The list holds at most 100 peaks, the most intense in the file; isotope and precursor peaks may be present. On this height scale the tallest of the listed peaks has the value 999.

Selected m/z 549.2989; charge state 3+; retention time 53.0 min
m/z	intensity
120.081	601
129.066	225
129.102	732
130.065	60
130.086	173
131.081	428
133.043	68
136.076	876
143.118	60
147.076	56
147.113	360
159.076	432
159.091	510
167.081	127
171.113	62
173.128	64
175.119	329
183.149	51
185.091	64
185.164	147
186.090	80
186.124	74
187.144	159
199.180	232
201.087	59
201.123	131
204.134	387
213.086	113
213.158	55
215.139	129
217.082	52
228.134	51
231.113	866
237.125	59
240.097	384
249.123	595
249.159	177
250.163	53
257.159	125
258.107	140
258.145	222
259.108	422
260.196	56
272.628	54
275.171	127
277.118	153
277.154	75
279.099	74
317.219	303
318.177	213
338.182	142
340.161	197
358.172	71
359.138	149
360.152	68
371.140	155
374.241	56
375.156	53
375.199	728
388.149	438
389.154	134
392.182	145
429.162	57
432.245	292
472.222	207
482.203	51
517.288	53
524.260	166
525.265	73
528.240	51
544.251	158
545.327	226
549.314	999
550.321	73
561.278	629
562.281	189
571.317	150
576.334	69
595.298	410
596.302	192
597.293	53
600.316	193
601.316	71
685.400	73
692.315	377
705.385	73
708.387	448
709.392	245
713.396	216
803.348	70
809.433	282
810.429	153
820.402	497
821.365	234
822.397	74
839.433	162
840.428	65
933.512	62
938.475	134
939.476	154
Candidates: {"KLPTC[Carbamidomethyl]LIDETTVQK": "90%"}
Elemental formula: C71H124N18O24S; Calculated monoisotopic mass: 1644.8757 Da; Mass error: -0.5 ppm; Explained intensity: 14%; Cleavages seen: 7 of 13; Observed mass: 1644.875 Da; Order taken from the database: K1-C5, D8-E9
Peak identities: y1 147.11, y2 275.17, y3 374.24, y5 576.33, y7 820.40, b5 600.32, b6 713.40, y1-H2O 129.10, y1-NH3 130.09, y2-H2O 257.16, y2-NH3 258.15, a6 685.40, immonium C(cam) 133.04, b5 isotope 601.32

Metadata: In terms of species, the sample is from Phaeocystis antarctica. Proteins were digested with trypsin. The instrument was Q Exactive.